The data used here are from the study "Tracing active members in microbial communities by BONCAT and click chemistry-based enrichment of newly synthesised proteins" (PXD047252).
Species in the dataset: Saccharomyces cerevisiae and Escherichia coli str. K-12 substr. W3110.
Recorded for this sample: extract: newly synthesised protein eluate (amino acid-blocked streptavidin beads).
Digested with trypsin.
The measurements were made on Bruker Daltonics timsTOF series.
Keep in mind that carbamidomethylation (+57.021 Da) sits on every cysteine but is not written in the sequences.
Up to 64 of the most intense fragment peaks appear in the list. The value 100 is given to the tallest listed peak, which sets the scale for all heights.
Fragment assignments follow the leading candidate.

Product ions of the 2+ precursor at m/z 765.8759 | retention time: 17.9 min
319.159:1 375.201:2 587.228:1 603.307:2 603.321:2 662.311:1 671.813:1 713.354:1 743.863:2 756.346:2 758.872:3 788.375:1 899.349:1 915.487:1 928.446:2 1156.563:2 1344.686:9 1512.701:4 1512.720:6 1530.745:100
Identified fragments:
| m/z | ion |
|---|---|
| 375.201 | y3 |
| 603.307 | y5 |
| 1344.686 | y12 |
| 928.446 | b9 |
| 1156.563 | b11 |
| 1530.745 | p |
Rank 1: ADTAIRGQDLDEAR
Confidence: 60%
Competing matches: n/a